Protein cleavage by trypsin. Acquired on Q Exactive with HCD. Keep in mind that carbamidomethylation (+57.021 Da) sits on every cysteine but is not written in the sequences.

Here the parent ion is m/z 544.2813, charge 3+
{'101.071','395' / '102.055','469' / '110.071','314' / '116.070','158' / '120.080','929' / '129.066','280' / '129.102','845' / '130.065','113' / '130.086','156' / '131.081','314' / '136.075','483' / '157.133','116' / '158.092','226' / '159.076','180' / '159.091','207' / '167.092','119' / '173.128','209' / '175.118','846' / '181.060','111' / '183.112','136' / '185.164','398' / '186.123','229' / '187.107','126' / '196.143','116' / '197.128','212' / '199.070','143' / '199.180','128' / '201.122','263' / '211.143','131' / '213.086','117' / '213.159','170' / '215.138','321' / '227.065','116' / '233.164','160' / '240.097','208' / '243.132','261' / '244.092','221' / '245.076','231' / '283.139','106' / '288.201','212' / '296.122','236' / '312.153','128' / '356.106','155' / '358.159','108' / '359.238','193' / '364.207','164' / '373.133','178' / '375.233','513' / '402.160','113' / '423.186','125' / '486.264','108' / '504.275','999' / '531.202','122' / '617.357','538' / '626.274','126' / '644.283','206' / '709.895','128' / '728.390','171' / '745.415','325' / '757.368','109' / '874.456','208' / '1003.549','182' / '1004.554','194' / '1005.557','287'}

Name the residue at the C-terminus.
R (arginine).

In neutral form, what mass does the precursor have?
1629.822 Da, from (m/z − 1.00728) × 3.

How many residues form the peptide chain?
Length: 14 residues.

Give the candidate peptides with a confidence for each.
SAQDELLEQIESLR (very high, 99%)

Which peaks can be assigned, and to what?
175.118,y1
288.201,y2
375.233,y3
504.275,y4
617.357,y5
745.415,y6
874.456,y7
159.076,b2
402.160,b4
531.202,b5
644.283,b6
757.368,b7
158.092,y1-NH3
486.264,y4-H2O
728.390,y6-NH3
364.207,y6-H2O++
626.274,b6-H2O
131.081,a2
358.159,internal DEL
373.133,internal QDE
101.071,immonium Q
102.055,immonium E

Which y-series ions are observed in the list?
y1, y2, y3, y4, y5, y6 and y7.

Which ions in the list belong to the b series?
b2, b4, b5, b6 and b7.

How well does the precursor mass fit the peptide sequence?
m/z calculated: 544.2809. Resulting error: +0.7 ppm.

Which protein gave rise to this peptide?
BMA-MYO-3 (Bma-myo-3, A0A1P6BIP7), residues 1500 to 1513; it is shared, with other genes numbering 1.